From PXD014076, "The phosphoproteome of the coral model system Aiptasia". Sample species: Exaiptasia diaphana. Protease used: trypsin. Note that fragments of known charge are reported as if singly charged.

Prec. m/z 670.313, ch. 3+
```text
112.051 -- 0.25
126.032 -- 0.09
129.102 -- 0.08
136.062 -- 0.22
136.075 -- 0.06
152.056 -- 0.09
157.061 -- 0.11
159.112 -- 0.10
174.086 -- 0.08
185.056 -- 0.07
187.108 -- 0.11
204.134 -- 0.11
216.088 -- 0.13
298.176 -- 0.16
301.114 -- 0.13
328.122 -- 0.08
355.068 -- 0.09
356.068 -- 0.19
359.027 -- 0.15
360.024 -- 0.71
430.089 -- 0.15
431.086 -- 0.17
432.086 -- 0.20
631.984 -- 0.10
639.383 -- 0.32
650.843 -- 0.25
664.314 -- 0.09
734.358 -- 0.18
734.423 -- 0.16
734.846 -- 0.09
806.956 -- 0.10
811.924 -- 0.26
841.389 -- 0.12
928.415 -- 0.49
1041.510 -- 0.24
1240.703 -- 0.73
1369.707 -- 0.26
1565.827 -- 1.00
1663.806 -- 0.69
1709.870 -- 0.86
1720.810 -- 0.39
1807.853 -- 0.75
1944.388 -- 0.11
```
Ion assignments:
- 129.102: y1-H2O
- 159.112: y3²⁺
- 174.086: a2
- 185.056: b2-NH3
- 187.108: y2-NH3
- 204.134: y2
- 328.122: b4-H2O
- 639.383: y6
- 650.843: y11²⁺
- 664.314: p-H2O³⁺
- 811.924: y15-H3PO4²⁺
- 1369.707: y12-H3PO4
- 1565.827: y14-H3PO4
- 1663.806: y14
- 1709.870: y16-H3PO4
- 1720.810: y15
- 1807.853: y16
Matches: {"SNSGPVS[Phospho]PIQRS[Phospho]PPQIGK": "90%"}
Molecular formula: C79H135N25O32P2
Theoretical neutral mass: 2007.9180 Da
Share of listed intensity explained: 51%
Bonds covered: 7 of 17
Order not shown by the fragments: S1-N2, P5-S7, P8-S12, P13-Q15, G17-K18